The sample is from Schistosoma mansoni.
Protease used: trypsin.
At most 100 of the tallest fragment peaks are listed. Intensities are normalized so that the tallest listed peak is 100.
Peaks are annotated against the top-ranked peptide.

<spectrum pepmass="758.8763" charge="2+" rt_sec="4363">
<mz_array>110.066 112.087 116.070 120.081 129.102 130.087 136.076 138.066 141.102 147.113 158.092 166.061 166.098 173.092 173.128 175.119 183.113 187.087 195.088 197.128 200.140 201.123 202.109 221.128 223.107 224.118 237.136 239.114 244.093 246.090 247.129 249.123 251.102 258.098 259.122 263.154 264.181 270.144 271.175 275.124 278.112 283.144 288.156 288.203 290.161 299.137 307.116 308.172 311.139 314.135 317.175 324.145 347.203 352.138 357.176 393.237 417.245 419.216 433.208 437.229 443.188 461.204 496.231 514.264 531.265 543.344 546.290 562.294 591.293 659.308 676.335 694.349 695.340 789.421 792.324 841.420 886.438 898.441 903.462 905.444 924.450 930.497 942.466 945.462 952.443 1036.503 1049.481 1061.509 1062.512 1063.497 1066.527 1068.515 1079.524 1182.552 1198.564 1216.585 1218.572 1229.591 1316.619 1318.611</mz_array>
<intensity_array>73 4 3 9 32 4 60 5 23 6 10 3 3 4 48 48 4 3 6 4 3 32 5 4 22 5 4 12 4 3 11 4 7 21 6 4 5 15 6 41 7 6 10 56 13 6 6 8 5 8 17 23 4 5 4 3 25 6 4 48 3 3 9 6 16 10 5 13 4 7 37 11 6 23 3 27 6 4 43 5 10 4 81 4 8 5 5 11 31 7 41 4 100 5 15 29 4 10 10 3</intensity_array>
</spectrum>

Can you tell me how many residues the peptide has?
The peptide has 13 residues.

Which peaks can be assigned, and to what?
  175.12 y_1 +R
  347.20 y_3 +TA
  562.29 y_5 +SQ
  676.34 y_6 +N
  789.42 y_7 +L
  903.46 y_8 +N
  1066.53 y_9 +Y
  1229.59 y_10 +Y
  1316.62 y_11 +S
  201.12 b_2 +SL
  288.16 b_3 +S
  158.09 y_1-NH3
  659.31 y_6-NH3
  886.44 y_8-NH3
  183.11 b_2-H2O
  270.14 b_3-H2O
  433.21 b_4-H2O
  173.13 a_2
  112.09 immonium R-NH3
  136.08 immonium Y

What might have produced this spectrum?
SLSYYNLNSQTAR
Estimated confidence: 0.99
Other possibilities: none

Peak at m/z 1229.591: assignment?
m/z 1229.591 corresponds to y_10, i.e. the last 10 residues (YYNLNSQTAR), charge 1+.

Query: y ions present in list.
y1, y3, y5, y6, y7, y8, y9, y10 and y11.